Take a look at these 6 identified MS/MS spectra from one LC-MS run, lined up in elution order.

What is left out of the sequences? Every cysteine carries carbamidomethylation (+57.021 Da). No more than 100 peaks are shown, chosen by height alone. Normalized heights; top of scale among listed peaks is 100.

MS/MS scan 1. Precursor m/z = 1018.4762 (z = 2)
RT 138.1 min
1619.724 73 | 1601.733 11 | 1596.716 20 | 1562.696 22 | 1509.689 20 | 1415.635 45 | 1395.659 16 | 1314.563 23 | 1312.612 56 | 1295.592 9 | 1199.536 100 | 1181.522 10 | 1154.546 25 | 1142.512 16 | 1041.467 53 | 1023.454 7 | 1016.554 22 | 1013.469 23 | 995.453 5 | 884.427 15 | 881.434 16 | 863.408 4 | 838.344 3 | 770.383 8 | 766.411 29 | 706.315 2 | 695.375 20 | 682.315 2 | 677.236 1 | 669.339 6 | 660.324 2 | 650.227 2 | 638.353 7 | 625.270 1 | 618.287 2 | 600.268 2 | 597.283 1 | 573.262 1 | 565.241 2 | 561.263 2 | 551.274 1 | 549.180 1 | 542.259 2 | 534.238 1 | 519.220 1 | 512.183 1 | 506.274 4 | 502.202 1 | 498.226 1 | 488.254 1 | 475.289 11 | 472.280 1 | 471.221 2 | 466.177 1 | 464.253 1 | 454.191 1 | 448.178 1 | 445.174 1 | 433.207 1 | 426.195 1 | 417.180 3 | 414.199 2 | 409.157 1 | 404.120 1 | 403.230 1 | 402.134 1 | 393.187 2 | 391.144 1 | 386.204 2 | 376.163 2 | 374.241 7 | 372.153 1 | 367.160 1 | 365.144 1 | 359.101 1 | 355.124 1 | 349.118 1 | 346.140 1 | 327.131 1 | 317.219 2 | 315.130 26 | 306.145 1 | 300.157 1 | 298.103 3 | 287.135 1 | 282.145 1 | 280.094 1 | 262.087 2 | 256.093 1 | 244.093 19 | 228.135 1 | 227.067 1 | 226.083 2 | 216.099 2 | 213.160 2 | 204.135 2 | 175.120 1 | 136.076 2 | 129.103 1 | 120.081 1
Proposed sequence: NEAVGFTCICDAGYTGLGK via the M+3 peak (prob. 0.90)
Source protein: Microneme protein MIC12 (BN1205_109190, B9QP44)
Annotation:
204.135	y2
317.219	y3
374.241	y4
475.289	y5
638.353	y6
695.375	y7
766.411	y8
881.434	y9
1041.467	y10
1154.546	y11
1415.635	y13
1562.696	y14
1619.724	y15
244.093	b2
315.130	b3
414.199	b4
471.221	b5
618.287	b6
129.103	y1-H2O
1023.454	y10-H2O
226.083	b2-H2O
227.067	b2-NH3
298.103	b3-NH3
454.191	b5-NH3
216.099	a2
287.135	a3
386.204	a4
228.135	internal AVG
262.087	internal TC
282.145	internal EAV-H2O
300.157	internal EAV
306.145	internal GFT
391.144	internal FTC-H2O
409.157	internal FTC
466.177	internal GFTC
549.180	internal CICD
120.081	imm. F
136.076	imm. Y

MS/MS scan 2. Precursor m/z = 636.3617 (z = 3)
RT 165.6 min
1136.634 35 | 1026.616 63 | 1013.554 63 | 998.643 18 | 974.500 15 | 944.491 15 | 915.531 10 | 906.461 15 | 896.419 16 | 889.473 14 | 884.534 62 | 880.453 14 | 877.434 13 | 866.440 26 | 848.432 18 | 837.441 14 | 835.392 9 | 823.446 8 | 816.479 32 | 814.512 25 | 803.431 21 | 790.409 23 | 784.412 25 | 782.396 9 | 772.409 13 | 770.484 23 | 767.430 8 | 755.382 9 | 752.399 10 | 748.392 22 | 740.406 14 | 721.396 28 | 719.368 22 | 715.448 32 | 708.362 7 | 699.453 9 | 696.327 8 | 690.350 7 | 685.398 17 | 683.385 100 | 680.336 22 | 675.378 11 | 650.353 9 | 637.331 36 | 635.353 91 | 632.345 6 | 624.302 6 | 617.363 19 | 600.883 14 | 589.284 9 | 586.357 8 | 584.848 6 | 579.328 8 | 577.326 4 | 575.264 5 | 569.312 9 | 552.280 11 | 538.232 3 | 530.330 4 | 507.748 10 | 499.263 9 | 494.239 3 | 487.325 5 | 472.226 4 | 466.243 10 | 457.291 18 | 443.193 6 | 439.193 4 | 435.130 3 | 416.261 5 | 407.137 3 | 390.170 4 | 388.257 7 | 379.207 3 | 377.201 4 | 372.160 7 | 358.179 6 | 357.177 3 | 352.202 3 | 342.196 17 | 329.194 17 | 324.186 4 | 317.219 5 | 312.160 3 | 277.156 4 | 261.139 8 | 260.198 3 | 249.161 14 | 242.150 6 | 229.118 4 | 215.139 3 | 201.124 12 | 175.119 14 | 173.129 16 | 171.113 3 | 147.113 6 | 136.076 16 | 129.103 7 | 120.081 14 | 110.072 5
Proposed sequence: SLAETHLQPLTVEVAGLK via the M+1 peak (prob. 0.98)
Annotation:
147.113	y1
260.198	y2
317.219	y3
388.257	y4
487.325	y5
816.479	y8
1026.616	y10
201.124	b2
752.399	b7
880.453	b8
129.103	y1-H2O
173.129	a2
110.072	imm. H

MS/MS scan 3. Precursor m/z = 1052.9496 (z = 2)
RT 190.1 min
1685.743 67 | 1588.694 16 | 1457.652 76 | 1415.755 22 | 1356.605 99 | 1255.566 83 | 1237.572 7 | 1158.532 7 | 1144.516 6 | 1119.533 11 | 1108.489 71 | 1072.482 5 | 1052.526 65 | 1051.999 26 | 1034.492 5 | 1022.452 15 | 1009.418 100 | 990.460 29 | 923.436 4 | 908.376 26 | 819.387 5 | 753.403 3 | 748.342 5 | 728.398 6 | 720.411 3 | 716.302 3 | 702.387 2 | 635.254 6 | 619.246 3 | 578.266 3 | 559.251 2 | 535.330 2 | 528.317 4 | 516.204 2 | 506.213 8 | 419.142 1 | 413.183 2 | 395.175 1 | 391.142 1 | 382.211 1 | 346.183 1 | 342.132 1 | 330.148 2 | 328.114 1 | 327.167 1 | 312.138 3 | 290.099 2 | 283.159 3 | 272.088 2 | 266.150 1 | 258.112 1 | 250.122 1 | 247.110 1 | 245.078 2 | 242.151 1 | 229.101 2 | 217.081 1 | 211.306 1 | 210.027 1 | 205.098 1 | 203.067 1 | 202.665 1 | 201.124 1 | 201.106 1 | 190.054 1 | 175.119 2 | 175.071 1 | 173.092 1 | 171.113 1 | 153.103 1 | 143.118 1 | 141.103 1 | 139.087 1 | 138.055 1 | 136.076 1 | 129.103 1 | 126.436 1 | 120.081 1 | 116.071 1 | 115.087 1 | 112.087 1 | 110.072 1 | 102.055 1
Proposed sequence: SSDEPMTTFVTCLECGNR via the M+1 peak (prob. 0.99)
Source protein: Transcription elongation factor A TFIIS (BN1205_014110, A0A0F7USK4)
Annotation:
175.119	y1
346.183	y3
506.213	y4
635.254	y5
748.342	y6
908.376	y7
1009.418	y8
1108.489	y9
1255.566	y10
1356.605	y11
1457.652	y12
1588.694	y13
1685.743	y14
175.071	b2
290.099	b3
419.142	b4
272.088	b3-H2O
201.106	internal PM-CO
201.124	internal VT
203.067	internal SD
217.081	internal DE-CO
229.101	internal PM
245.078	internal DE
312.138	internal PMT-H2O
330.148	internal PMT
342.132	internal DEP
578.266	internal PMTTF
102.055	imm. E
112.087	imm. R-NH3
120.081	imm. F

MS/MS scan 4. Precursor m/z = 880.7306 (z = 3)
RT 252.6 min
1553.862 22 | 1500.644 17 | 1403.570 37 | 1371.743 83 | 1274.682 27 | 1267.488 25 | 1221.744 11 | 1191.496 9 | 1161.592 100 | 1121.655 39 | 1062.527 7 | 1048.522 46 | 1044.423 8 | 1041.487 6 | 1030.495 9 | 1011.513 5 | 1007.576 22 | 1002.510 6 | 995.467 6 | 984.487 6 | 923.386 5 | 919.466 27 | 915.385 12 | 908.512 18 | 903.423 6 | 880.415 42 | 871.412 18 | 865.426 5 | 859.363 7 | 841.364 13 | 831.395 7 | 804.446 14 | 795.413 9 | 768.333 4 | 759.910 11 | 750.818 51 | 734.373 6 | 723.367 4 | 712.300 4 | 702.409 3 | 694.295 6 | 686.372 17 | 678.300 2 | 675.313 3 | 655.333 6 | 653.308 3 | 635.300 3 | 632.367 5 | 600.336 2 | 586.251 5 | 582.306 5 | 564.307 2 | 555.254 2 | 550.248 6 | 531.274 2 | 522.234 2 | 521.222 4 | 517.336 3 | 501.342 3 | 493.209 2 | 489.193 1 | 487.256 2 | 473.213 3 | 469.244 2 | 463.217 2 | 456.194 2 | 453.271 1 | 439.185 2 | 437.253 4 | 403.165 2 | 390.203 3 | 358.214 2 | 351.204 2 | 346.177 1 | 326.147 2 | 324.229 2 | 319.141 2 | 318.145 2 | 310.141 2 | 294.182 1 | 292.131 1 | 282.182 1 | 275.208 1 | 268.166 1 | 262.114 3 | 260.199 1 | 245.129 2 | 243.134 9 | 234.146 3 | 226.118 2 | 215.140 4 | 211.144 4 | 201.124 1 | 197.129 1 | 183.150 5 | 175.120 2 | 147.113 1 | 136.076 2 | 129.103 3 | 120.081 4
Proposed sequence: ATYQTM(+15.99)FPIAPPDFEFW(+31.99)SGGDSK (prob. 0.85)
Source protein: SAG-related sequence SRS25 (BN1205_035070, B9PSP5)
Annotation:
147.113	y1
234.146	y2
463.217	y5
550.248	y6
915.385	y8
1044.423	y9
1191.496	y10
1403.570	y12
1500.644	y13
750.818	y13++
712.300	b6
859.363	b7
129.103	y1-H2O
318.145	b3-H2O
694.295	b6-H2O
841.364	b7-H2O
282.182	internal PIA
310.141	internal PPD
358.214	internal FPI
493.209	internal TM(+15.99)FP
586.251	internal PPDFE
120.081	imm. F
136.076	imm. Y

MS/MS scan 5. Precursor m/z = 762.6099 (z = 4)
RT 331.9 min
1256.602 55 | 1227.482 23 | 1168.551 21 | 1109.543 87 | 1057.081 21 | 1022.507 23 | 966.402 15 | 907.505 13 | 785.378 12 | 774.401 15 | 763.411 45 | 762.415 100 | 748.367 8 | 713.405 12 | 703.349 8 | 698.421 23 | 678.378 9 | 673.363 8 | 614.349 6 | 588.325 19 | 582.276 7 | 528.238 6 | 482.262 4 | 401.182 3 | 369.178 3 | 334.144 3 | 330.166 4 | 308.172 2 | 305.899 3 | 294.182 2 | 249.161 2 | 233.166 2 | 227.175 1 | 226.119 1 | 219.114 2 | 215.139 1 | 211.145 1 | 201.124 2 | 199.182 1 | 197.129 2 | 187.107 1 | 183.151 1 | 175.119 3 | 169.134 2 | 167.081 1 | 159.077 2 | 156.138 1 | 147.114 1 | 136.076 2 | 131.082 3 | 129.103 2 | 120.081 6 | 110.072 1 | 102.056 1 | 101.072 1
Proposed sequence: SADSSEAQKEEPVFADVFSTFADHLYR via the M+1 peak (prob. 0.90)
Source protein: Patatin-like phospholipase domain-containing protein (BN1205_106560, B6KR35)
Annotation:
175.119	y1
588.325	y4
703.349	y5
774.401	y6
1022.507	y8
1109.543	y9
1256.602	y10
159.077	b2
131.082	a2
169.134	internal PV-CO
197.129	internal PV
219.114	internal FA
101.072	imm. Q
102.056	imm. E
110.072	imm. H
120.081	imm. F
136.076	imm. Y

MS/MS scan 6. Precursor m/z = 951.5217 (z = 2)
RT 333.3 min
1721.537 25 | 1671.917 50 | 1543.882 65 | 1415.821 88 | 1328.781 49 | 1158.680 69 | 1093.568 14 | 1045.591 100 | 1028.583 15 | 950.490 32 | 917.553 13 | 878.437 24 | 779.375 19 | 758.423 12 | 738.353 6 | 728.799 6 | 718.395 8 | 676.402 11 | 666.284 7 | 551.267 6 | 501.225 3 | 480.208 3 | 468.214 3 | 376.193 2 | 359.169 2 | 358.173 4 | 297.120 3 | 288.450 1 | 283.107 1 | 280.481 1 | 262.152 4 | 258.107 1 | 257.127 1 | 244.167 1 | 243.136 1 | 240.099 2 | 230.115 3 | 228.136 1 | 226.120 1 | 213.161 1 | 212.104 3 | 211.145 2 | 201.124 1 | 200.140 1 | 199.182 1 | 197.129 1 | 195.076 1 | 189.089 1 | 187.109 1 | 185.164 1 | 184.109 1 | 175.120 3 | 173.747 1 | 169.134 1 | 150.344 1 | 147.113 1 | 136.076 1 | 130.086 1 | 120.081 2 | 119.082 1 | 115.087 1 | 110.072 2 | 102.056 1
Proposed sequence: TQQGASGLIQQLSTLLSR via the M+1 peak (prob. 0.90)
Annotation:
175.120	y1
262.152	y2
676.402	y6
917.553	y8
1045.591	y9
1158.680	y10
1328.781	y12
1415.821	y13
1543.882	y15
1671.917	y16
230.115	b2
358.173	b3
1028.583	y9-NH3
212.104	b2-H2O
468.214	b5-H2O
189.089	internal ST
201.124	internal LS
257.127	internal QQ

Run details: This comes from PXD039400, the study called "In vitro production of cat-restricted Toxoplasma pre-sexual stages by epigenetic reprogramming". Organisms in this study: Homo sapiens and Toxoplasma gondii RH. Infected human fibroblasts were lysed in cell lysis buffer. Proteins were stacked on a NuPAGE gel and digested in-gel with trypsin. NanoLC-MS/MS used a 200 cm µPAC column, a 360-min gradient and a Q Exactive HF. Sample details: strain: RH AP2XII-1 mAID / AP2XI-2 mAID; material: infected human foreskin fibroblast cells; genotype: AP2XII-1 and AP2XI-2 conditional double knockdown (auxin-inducible degron); treatment: indole-3-acetic acid (AP2 depletion); time: 48 h; medium: DMEM with 10% fetal bovine serum. Digest: trypsin. The mass spectrometer was Q Exactive HF.